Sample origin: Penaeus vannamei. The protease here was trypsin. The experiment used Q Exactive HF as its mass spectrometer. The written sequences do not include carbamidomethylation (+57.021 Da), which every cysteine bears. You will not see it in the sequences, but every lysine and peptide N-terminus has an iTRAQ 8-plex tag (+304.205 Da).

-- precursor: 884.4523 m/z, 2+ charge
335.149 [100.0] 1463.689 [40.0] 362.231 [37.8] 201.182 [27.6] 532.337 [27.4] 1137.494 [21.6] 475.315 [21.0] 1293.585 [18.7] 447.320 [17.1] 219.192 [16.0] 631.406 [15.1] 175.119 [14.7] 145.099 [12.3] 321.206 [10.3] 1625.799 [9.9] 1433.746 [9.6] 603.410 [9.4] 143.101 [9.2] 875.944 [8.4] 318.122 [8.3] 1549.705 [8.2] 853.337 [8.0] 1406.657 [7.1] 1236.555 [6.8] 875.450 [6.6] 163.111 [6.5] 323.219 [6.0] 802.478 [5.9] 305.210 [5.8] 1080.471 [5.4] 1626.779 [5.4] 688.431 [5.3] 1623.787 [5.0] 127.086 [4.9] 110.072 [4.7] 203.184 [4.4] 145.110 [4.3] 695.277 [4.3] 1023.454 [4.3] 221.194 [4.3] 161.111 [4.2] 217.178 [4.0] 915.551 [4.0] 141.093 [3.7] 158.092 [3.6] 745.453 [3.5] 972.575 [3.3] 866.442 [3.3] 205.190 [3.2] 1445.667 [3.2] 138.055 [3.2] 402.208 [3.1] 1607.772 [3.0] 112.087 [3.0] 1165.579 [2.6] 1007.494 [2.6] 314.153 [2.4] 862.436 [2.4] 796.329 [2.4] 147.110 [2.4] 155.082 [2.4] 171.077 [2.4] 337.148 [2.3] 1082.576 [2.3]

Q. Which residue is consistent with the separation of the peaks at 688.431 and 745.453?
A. That is a gap of 57.022, so it matches glycine (G) (residue mass 57.021).

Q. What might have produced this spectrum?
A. GLGVGGGLGTGTSDCR (0.99)

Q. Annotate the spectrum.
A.
335.149 y2
362.231 b1
532.337 b3
1137.494 y12
475.315 b2
1293.585 y14
447.320 a2
631.406 b4
175.119 y1
1433.746 b14
603.410 a4
875.944 precursor-NH3^2
318.122 y2-NH3
853.337 y8
1406.657 y15
1236.555 y13
875.450 precursor-H2O^2
802.478 b7
305.210 whole tag
1080.471 y11
688.431 b5
695.277 y6
1023.454 y10
915.551 b8
158.092 y1-NH3
745.453 b6
972.575 b9
112.087 imm R-NH3
796.329 y7

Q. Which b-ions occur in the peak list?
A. b1, b2, b3, b4, b5, b6, b7, b8, b9 and b14.